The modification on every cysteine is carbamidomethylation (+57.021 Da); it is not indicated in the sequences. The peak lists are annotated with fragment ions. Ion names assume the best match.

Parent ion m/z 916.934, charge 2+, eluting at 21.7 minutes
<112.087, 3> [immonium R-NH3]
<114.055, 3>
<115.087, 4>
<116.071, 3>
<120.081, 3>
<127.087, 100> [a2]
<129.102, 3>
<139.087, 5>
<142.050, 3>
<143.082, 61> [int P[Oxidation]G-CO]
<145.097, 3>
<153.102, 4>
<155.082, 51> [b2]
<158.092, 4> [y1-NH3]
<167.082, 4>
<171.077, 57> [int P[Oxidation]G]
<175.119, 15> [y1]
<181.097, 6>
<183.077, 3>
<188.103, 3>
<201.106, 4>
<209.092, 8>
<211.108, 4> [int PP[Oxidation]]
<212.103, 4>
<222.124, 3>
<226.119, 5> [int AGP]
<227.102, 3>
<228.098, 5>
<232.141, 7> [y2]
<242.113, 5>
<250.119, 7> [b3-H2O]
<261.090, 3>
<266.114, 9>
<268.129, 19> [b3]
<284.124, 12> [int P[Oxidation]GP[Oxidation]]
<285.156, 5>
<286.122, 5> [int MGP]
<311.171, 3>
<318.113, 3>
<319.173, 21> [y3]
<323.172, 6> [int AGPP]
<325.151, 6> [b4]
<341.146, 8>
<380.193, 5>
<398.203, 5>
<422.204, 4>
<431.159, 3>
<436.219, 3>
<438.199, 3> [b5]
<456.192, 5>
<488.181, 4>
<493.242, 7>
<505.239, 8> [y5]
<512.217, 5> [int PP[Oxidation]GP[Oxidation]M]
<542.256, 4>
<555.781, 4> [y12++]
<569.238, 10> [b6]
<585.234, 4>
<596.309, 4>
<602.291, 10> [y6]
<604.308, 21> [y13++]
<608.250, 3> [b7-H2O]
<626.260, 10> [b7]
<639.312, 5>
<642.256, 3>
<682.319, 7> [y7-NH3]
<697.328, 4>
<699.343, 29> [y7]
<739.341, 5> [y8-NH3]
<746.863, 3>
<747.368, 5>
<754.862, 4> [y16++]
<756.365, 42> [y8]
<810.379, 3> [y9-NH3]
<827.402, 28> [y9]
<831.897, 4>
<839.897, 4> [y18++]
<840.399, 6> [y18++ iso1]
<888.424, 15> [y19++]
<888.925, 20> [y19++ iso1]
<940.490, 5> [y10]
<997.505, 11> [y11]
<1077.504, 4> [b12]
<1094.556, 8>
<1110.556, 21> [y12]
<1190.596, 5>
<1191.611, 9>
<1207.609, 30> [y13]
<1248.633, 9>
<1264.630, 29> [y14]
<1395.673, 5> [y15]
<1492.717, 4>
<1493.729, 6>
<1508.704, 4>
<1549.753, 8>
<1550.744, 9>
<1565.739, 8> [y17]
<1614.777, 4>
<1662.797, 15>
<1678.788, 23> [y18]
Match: GPP[Oxidation]GP[Oxidation]MGPP[Oxidation]GLAGPPGESGR (0.35); GP[Oxidation]P[Oxidation]GPMGPP[Oxidation]GLAGPPGESGR (0.30)
The site of the modification is ambiguous.

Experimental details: Biological source: Homo sapiens. Sample details: material: Achilles tendon; extract: fascicle (laser capture). The digestion used trypsin. Data were collected on Q Exactive.